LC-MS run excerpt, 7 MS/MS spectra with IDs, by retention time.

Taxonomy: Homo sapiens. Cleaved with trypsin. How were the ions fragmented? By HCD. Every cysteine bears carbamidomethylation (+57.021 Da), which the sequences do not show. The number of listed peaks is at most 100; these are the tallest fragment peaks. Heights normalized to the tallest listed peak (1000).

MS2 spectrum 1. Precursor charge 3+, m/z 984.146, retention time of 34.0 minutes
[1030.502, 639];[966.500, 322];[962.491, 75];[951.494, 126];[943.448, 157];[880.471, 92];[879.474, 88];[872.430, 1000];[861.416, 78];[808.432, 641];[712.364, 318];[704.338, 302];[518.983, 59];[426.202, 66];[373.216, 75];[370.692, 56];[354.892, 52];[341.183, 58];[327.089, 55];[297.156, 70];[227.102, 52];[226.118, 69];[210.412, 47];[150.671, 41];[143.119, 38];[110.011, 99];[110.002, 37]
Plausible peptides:
#1 ISREPEPAAGPQAEESATVSAPAPM[Oxidation]SPTR | 90%
Mods: oxidation on M25
Elemental formula: C123H200N36O46S
Share of listed intensity explained: 81%
Bond coverage: 6 of 28
Protein match: Sodium channel modifier 1 (SCNM1, Q9BWG6)
Species: Homo sapiens
Labelled peaks:
- 373.216: y3
- 704.338: y6
- 872.430: y8
- 1030.502: y10
- 712.364: b6
- 951.494: b9
- 808.432: y8-CH4SO
- 879.474: y9-CH4SO
- 966.500: y10-CH4SO
- 226.118: internal PQ
- 227.102: internal EP
- 297.156: internal PQA
- 880.471: y9-CH4SO M+1

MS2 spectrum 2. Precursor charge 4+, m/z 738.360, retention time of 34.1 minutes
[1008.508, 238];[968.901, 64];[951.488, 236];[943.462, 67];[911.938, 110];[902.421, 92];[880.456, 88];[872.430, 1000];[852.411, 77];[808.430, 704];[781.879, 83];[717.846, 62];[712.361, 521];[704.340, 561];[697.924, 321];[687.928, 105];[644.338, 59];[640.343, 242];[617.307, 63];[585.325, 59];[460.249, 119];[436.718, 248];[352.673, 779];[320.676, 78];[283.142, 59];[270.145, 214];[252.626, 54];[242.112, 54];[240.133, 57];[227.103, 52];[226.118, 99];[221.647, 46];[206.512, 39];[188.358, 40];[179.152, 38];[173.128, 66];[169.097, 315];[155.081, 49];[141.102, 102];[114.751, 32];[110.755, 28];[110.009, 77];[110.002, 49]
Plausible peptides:
#1 ISREPEPAAGPQAEESATVSAPAPM[Oxidation]SPTR | 90%
Mods: oxidation on M25
Elemental formula: C123H200N36O46S
Share of listed intensity explained: 79%
Bond coverage: 10 of 28
Protein match: Sodium channel modifier 1 (SCNM1, Q9BWG6)
Species: Homo sapiens
Labelled peaks:
- 460.249: y4
- 704.340: y6
- 352.673: y6 2+
- 872.430: y8
- 436.718: y8 2+
- 943.462: y9
- 712.361: b6
- 880.456: b8
- 951.488: b9
- 1008.508: b10
- 617.307: b12 2+
- 781.879: b15 2+
- 640.343: y6-CH4SO
- 320.676: y6-CH4SO 2+
- 808.430: y8-CH4SO
- 902.421: b18-H2O 2+
- 173.128: a2
- 141.102: internal PA-CO
- 155.081: internal GP
- 169.097: internal PA
- 226.118: internal PQ
- 227.103: internal EP
- 240.133: internal PAA
- 283.142: internal GPQ

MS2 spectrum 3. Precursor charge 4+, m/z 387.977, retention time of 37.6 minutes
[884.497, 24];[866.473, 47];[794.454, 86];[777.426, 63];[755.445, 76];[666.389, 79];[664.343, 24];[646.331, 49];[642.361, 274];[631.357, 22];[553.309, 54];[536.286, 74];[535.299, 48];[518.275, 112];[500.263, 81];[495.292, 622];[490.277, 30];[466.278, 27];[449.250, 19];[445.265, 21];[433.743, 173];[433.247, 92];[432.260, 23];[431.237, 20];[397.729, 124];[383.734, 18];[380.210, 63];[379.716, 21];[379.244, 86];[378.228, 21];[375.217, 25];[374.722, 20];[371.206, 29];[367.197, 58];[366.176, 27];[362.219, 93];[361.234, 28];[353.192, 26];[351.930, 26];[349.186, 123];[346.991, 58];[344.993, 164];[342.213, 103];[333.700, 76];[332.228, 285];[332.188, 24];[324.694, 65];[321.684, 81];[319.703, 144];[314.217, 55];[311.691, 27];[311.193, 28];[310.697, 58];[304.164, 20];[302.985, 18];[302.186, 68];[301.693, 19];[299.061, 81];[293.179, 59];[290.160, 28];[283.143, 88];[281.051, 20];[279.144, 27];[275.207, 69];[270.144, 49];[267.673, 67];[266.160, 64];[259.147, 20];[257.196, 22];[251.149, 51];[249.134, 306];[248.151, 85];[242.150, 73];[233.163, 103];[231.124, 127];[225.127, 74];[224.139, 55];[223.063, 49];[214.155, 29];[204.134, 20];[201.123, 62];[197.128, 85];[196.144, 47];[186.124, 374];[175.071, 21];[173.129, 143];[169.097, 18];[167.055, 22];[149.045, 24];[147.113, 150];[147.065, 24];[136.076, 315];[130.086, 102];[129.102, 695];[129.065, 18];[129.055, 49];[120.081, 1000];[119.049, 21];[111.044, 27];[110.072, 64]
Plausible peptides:
#1 KHLSSLQLFYGKK | 99%
Mods: none
Elemental formula: C73H117N19O18
Share of listed intensity explained: 71%
Bond coverage: 11 of 12
Protein match: Sodium channel modifier 1 (SCNM1, Q9BWG6)
Species: Homo sapiens
Labelled peaks:
- 147.113: y1
- 275.207: y2
- 332.228: y3
- 495.292: y4
- 248.151: y4 2+
- 642.361: y5
- 321.684: y5 2+
- 755.445: y6
- 378.228: y6 2+
- 266.160: b2
- 379.244: b3
- 466.278: b4
- 553.309: b5
- 666.389: b6
- 333.700: b6 2+
- 794.454: b7
- 397.729: b7 2+
- 129.102: y1-H2O
- 130.086: y1-NH3
- 257.196: y2-H2O
- 314.217: y3-H2O
- 866.473: y7-NH3
- 433.743: y7-NH3 2+
- 490.277: y8-NH3 2+
- 249.134: b2-NH3
- 361.234: b3-H2O
- 362.219: b3-NH3
- 449.250: b4-NH3
- 225.127: b4-NH3 2+
- 535.299: b5-H2O
- 536.286: b5-NH3
- 324.694: b6-H2O 2+
- 777.426: b7-NH3
- 445.265: b8-H2O 2+
- 173.129: internal LS-CO
- 175.071: internal SS
- 186.124: internal GK
- 201.123: internal LS
- 214.155: internal LQ-CO
- 242.150: internal LQ
- 251.149: internal HL
- 349.186: internal YGK
- 110.072: H immonium
- 120.081: F immonium
- 136.076: Y immonium

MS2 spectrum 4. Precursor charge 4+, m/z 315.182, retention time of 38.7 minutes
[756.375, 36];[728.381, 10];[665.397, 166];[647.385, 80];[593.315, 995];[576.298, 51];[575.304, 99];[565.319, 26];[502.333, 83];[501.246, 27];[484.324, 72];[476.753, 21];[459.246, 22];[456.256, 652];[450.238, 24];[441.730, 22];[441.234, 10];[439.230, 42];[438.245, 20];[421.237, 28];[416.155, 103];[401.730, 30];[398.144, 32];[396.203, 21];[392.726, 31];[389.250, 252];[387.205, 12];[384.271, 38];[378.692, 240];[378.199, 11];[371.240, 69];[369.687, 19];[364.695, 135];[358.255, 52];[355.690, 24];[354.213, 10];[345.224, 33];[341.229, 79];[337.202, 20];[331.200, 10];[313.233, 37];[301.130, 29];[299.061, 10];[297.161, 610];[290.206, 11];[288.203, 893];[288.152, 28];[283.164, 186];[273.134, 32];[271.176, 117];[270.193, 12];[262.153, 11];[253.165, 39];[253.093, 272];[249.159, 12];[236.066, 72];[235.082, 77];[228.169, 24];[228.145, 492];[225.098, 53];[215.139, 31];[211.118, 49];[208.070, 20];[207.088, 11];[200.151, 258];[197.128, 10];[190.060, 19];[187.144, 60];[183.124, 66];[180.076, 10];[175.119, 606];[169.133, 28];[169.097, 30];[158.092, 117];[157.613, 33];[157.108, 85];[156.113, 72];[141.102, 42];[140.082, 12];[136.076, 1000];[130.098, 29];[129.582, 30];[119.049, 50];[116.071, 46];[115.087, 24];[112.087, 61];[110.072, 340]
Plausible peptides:
#1 RALDHYLTLR | 99%
Mods: none
Elemental formula: C56H92N18O15
Share of listed intensity explained: 85%
Bond coverage: 8 of 9
Protein match: Sodium channel modifier 1 (SCNM1, Q9BWG6)
Species: Homo sapiens
Labelled peaks:
- 175.119: y1
- 288.203: y2
- 389.250: y3
- 502.333: y4
- 665.397: y5
- 401.730: y6 2+
- 459.246: y7 2+
- 228.145: b2
- 341.229: b3
- 456.256: b4
- 593.315: b5
- 297.161: b5 2+
- 756.375: b6
- 378.692: b6 2+
- 157.108: y1-H2O
- 158.092: y1-NH3
- 270.193: y2-H2O
- 271.176: y2-NH3
- 371.240: y3-H2O
- 484.324: y4-H2O
- 647.385: y5-H2O
- 392.726: y6-H2O 2+
- 450.238: y7-H2O 2+
- 211.118: b2-NH3
- 438.245: b4-H2O
- 439.230: b4-NH3
- 575.304: b5-H2O
- 288.152: b5-H2O 2+
- 369.687: b6-H2O 2+
- 476.753: b8-H2O 2+
- 200.151: a2
- 313.233: a3
- 565.319: a5
- 728.381: a6
- 187.144: internal LT-CO
- 197.128: internal LT-H2O
- 215.139: internal LT
- 225.098: internal DH-CO
- 253.093: internal DH
- 273.134: internal HY-CO
- 301.130: internal HY
- 378.199: internal YLT
- 416.155: internal DHY
- 110.072: H immonium
- 112.087: R-NH3 immonium
- 136.076: Y immonium

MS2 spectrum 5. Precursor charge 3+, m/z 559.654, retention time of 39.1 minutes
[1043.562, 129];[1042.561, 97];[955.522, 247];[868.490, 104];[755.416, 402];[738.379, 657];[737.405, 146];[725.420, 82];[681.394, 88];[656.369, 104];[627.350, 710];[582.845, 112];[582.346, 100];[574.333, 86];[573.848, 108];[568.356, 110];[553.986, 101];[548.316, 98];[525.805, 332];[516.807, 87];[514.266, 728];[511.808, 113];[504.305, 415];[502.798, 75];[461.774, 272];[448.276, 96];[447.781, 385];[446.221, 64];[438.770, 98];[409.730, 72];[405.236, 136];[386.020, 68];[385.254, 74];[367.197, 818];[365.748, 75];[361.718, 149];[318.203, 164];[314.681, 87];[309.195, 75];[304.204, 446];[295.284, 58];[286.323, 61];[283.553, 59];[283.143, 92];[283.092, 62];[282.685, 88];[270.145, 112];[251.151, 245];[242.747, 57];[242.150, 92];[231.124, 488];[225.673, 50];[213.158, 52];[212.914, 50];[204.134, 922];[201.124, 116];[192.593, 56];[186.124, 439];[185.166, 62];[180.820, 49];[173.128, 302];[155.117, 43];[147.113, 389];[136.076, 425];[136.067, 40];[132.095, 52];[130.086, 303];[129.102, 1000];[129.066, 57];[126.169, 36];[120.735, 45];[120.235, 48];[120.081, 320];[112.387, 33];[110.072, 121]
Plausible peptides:
#1 AGKKHLSSLQLFYGK | 99%
Mods: none
Elemental formula: C78H125N21O20
Share of listed intensity explained: 72%
Bond coverage: 11 of 14
Protein match: Sodium channel modifier 1 (SCNM1, Q9BWG6)
Species: Homo sapiens
Labelled peaks:
- 147.113: y1
- 204.134: y2
- 367.197: y3
- 514.266: y4
- 627.350: y5
- 755.416: y6
- 868.490: y7
- 955.522: y8
- 1042.561: y9
- 129.066: b2
- 385.254: b4
- 318.203: b6 2+
- 361.718: b7 2+
- 405.236: b8 2+
- 461.774: b9 2+
- 525.805: b10 2+
- 582.346: b11 2+
- 737.405: b13 2+
- 129.102: y1-H2O
- 130.086: y1-NH3
- 186.124: y2-H2O
- 738.379: y6-NH3
- 120.081: b3-H2O 2+
- 504.305: b5-H2O
- 309.195: b6-H2O 2+
- 516.807: b10-H2O 2+
- 173.128: internal LS-CO
- 201.124: internal LS
- 242.150: internal LQ
- 251.151: internal HL
- 110.072: H immonium
- 136.076: Y immonium
- 582.845: b11 2+ M+1

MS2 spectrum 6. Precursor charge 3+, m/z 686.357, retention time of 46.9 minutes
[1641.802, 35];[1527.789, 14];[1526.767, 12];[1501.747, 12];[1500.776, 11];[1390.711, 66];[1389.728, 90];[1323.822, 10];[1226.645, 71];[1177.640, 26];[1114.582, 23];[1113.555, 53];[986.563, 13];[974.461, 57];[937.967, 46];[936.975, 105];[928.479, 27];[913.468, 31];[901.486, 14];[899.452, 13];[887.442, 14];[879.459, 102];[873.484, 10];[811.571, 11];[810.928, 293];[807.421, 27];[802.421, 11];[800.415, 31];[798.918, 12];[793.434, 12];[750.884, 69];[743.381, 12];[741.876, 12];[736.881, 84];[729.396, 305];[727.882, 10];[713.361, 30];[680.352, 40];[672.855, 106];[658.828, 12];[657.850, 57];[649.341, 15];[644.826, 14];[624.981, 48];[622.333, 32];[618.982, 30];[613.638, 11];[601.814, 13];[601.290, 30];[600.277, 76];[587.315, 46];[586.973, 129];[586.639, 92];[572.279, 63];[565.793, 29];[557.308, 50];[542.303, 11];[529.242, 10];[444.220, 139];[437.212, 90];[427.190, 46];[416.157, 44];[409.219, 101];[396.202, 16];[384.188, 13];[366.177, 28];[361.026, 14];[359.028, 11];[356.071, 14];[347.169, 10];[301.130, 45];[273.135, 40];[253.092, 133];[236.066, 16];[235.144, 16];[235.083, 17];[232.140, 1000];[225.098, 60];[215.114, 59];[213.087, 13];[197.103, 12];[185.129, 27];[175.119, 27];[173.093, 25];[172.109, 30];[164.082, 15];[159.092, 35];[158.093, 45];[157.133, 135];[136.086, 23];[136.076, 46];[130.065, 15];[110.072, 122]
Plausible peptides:
#1 ALDHYLTLRSSGWIPDGR | 99%
Mods: none
Elemental formula: C92H141N27O27
Share of listed intensity explained: 81%
Bond coverage: 16 of 17
Protein match: Sodium channel modifier 1 (SCNM1, Q9BWG6)
Species: Homo sapiens
Labelled peaks:
- 175.119: y1
- 232.140: y2
- 347.169: y3
- 444.220: y4
- 557.308: y5
- 743.381: y6
- 800.415: y7
- 887.442: y8
- 974.461: y9
- 565.793: y10 2+
- 622.333: y11 2+
- 672.855: y12 2+
- 729.396: y13 2+
- 810.928: y14 2+
- 879.459: y15 2+
- 586.639: y15 3+
- 936.975: y16 2+
- 624.981: y16 3+
- 185.129: b2
- 437.212: b4
- 600.277: b5
- 713.361: b6
- 542.303: b9 2+
- 657.850: b12 2+
- 1500.776: b13
- 750.884: b13 2+
- 807.421: b14 2+
- 913.468: b16 2+
- 158.093: y1-NH3
- 215.114: y2-NH3
- 427.190: y4-NH3
- 1113.555: y10-NH3
- 1226.645: y11-NH3
- 802.421: y14-NH3 2+
- 649.341: b12-NH3 2+
- 741.876: b13-H2O 2+
- 798.918: b14-NH3 2+
- 157.133: a2
- 409.219: a4
- 680.352: precursor-H2O 3+
- 213.087: internal PD
- 225.098: internal DH-CO
- 253.092: internal DH
- 273.135: internal HY-CO
- 301.130: internal HY
- 366.177: internal LDH
- 416.157: internal DHY
- 529.242: internal LDHY
- 110.072: H immonium
- 136.076: Y immonium
- 159.092: W immonium
- 586.973: y15 3+ M+1

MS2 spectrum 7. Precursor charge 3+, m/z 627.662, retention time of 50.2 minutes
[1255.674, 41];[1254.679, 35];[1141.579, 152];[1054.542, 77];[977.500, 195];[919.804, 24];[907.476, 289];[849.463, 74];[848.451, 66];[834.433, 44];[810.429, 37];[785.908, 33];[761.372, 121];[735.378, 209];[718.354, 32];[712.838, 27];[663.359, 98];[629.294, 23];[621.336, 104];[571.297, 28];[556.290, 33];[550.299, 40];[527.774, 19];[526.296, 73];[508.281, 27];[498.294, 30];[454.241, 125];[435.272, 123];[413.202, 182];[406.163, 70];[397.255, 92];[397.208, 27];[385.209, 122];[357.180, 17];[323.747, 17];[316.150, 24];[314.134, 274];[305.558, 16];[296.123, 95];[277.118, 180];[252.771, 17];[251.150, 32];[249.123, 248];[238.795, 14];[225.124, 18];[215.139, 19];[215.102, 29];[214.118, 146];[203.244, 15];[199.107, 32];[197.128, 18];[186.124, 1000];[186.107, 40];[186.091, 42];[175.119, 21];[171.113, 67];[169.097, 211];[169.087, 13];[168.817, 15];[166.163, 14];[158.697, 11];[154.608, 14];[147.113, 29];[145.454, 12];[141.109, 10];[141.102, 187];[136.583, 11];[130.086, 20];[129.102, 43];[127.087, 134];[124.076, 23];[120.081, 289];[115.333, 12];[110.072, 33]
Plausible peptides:
#1 NVPTDVLSFPFHEHLK at M+1 | 90%
Mods: none
Elemental formula: C88H130N22O24
Share of listed intensity explained: 60%
Bond coverage: 10 of 15
Protein match: Endoribonuclease YbeY (YBEY, P58557)
Species: Homo sapiens
Labelled peaks:
- 147.113: y1
- 397.255: y3
- 526.296: y4
- 663.359: y5
- 810.429: y6
- 907.476: y7
- 454.241: y7 2+
- 1054.542: y8
- 527.774: y8 2+
- 1141.579: y9
- 571.297: y9 2+
- 1254.679: y10
- 556.290: y14 3+
- 214.118: b2
- 129.102: y1-H2O
- 130.086: y1-NH3
- 508.281: y4-H2O
- 397.208: y6-NH3 2+
- 186.124: a2
- 621.336: precursor-H2O 3+
- 171.113: internal PT-CO
- 197.128: internal VP
- 199.107: internal PT
- 215.102: internal DV
- 251.150: internal HL
- 296.123: internal PTD-H2O
- 314.134: internal PTD
- 316.150: internal TDV
- 413.202: internal VPTD
- 761.372: internal PFHEHL
- 110.072: H immonium
- 120.081: F immonium
- 1255.674: y10 M+1